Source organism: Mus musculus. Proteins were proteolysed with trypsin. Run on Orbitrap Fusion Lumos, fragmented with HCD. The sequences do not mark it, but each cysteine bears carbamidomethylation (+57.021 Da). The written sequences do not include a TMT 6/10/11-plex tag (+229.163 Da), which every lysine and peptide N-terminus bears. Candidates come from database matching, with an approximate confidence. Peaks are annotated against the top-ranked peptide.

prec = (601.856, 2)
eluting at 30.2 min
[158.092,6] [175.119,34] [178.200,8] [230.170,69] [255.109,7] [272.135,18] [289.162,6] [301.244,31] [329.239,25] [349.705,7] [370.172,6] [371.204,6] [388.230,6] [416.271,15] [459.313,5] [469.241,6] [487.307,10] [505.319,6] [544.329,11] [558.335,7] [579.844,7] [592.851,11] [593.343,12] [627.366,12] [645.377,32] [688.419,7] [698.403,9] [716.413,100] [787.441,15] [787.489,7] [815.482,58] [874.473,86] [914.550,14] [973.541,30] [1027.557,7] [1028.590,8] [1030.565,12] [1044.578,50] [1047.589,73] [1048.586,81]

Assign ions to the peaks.
y1-NH3 = 158.092; y1 = 175.119; whole tag = 230.170; y2-NH3 = 272.135; y2 = 289.162; a1 = 301.244; b1 = 329.239; y3-NH3 = 371.204; y3 = 388.230; b2 = 416.271; a3 = 459.313; b3 = 487.307; b4 = 544.329; y5 = 558.335; precursor-H2O²⁺ = 592.851; precursor-NH3²⁺ = 593.343; b5-H2O = 627.366; b5 = 645.377; a6 = 688.419; b6-H2O = 698.403; b6 = 716.413; y8 = 787.441; a7 = 787.489; b7 = 815.482; y9 = 874.473; b8 = 914.550; b9 = 1028.590

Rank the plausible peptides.
VSAGTAVVNR
Match probability: 99%

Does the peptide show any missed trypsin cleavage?
There are none.

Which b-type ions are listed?
b1, b2, b3, b4, b5, b6, b7, b8 and b9.

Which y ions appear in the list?
y1, y2, y3, y5, y8 and y9.

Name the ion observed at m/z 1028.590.
m/z 1028.590 is assigned as b9, that is, the first 9 residues (VSAGTAVVN), charge 1+.